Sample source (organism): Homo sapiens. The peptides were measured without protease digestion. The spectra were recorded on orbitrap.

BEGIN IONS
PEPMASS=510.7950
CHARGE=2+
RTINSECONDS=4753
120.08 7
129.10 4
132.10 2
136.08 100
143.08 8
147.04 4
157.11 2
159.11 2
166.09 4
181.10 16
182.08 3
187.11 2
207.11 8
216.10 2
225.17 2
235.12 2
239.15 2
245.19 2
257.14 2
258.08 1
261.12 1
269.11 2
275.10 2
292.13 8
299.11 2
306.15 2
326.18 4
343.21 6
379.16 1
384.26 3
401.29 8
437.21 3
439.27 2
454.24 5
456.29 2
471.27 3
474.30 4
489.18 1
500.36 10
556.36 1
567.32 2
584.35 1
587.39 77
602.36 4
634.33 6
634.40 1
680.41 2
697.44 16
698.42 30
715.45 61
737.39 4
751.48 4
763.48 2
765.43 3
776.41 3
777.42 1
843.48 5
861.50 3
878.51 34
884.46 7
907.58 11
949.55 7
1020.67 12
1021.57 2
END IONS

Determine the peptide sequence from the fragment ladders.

The 2+ precursor at m/z 510.7950 corresponds to a neutral mass of 1019.575 Da.

y series, read from the C-terminus, starting from water plus a proton (19.018):
y1 132.10: +113.08 = L/I
y2 245.19: +113.09 = L/I
y3 401.29: +156.10 = R
y4 500.36: +99.07 = V
y5 587.39: +87.03 = S
y6 715.45: +128.06 = Q
y7 878.51: +163.06 = Y
y8 949.55: +71.04 = A
MH+ minus the last y ion: 71.03 = A

The b series is read from the N-terminus and starts from a proton (1.007):
b2 143.08: +142.07 = possibly A + A
b3 306.15: +163.07 = Y
b(n) 776.41: +470.26 = an unassigned stretch
What remains between the final b ion and the whole peptide (MH+, less water)? 226.16 = possibly L/I + L/I

Peptide: AAYQSVRIL | calculated mass: 1019.576 Da. Caveat: nothing in these steps tells L from I.

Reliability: confident
Annotated peaks: 132.10 -> y1, 136.08 -> imm. Y, 143.08 -> b2, 159.11 -> int(SV-CO), 187.11 -> int(SV), 216.10 -> int(QS), 245.19 -> y2, 292.13 -> int(YQ), 306.15 -> b3, 343.21 -> int(SVR), 379.16 -> int(YQS), 384.26 -> y3-NH3, 401.29 -> y3, 456.29 -> int(SVRI), 471.27 -> int(QSVR), 500.36 -> y4, 587.39 -> y5, 697.44 -> y6-H2O, 698.42 -> y6-NH3, 715.45 -> y6, 776.41 -> b7, 878.51 -> y7, 949.55 -> y8